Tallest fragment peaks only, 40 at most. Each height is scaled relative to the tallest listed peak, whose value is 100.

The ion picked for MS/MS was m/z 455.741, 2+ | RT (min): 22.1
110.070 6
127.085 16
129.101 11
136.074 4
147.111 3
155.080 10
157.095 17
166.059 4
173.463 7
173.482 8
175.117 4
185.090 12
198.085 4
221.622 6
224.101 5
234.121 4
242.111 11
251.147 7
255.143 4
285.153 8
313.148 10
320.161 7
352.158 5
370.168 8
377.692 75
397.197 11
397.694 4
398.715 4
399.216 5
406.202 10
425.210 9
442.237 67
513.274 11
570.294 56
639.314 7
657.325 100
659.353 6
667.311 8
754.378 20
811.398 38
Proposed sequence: VGPSGAP[Oxidation]GPR, 70%
Assigned peaks:
mz,ion
657.325,y7
377.692,y8++
442.237,y4
570.294,y6
811.398,y9
754.378,y8
157.095,b2
127.085,internal-GP-CO
185.090,internal-PS
397.197,y9-H2O++
129.101,a2
242.111,internal-GPS
513.274,y5
406.202,y9++
313.148,internal-PSGA
155.080,internal-GP
425.210,y4-NH3
320.161,y7-H2O++
224.101,internal-GPS-H2O
175.117,y1
255.143,y2-NH3
397.694,y9-NH3++

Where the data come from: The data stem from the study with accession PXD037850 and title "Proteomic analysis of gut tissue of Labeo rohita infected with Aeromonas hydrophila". The sample material stems from Labeo rohita. Experimental condition: material: intestine tissue; treatment: vehicle (PBS injection); time: 48 hours post infection. The protein sample was treated with trypsin for digestion. The measurements used Orbitrap Fusion as the mass spectrometer and HCD for fragmentation.